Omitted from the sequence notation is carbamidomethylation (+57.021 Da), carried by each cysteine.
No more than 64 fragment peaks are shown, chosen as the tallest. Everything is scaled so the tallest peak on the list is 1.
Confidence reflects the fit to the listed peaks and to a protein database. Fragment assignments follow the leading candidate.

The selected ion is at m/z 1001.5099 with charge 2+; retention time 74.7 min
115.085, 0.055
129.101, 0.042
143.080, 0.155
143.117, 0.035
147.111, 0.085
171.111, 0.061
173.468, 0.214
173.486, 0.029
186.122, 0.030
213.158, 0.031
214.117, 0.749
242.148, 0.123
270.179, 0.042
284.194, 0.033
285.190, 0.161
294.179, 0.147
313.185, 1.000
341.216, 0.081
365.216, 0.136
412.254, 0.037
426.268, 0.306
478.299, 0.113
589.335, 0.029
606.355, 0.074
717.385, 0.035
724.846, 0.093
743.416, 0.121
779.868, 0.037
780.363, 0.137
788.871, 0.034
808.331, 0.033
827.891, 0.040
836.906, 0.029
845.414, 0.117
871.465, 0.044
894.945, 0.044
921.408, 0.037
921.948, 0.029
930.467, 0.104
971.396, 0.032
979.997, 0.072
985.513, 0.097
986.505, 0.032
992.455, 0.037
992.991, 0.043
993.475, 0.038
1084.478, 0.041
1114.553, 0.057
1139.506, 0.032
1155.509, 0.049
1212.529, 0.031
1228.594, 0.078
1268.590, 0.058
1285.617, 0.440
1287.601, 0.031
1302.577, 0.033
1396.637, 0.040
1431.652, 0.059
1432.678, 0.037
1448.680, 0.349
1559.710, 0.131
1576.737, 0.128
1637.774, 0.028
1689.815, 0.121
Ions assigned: 115.085 -> a(1), 129.101 -> y(1)-H2O, 143.080 -> b(1), 143.117 -> int AV-CO, 147.111 -> y(1), 171.111 -> int AV, 186.122 -> a(2), 213.158 -> int VL, 214.117 -> b(2), 242.148 -> int LQ, 284.194 -> int AVL, 285.190 -> a(3), 294.179 -> y(2), 313.185 -> b(3), 341.216 -> int VLQ, 365.216 -> y(3), 412.254 -> int AVLQ, 426.268 -> b(4), 478.299 -> y(4), 589.335 -> y(5)-NH3, 606.355 -> y(5), 717.385 -> b(6), 724.846 -> y(12)++, 743.416 -> y(6), 779.868 -> y(13)-H2O++, 780.363 -> y(13)-NH3++, 788.871 -> y(13)++, 836.906 -> y(14)-NH3++, 845.414 -> y(14)++, 871.465 -> y(7), 894.945 -> y(15)++, 921.948 -> y(16)-NH3++, 930.467 -> y(16)++, 985.513 -> y(8), 992.991 -> parent-NH3++, 1114.553 -> y(9), 1228.594 -> y(10), 1268.590 -> y(11)-NH3, 1285.617 -> y(11), 1396.637 -> b(12), 1431.652 -> y(12)-NH3, 1448.680 -> y(12), 1559.710 -> y(13)-NH3, 1576.737 -> y(13), 1637.774 -> b(14), 1689.815 -> y(14)
Proposed peptides:
  (+43.01)-VAVLQYGNENQHQLAFK, 0.85
Modified residues: carbamylation on the N-terminus; Elemental formula: C89H136N26O27; Error: -0.8 ppm; Cleavages seen: 16 of 16; Species: Labeo rohita; Neutral mass: 2001.005 Da

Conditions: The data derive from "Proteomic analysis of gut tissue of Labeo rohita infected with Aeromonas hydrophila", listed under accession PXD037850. The sample is from Labeo rohita. Enzyme: trypsin. Fragment spectra were generated by HCD and measured on Orbitrap Fusion.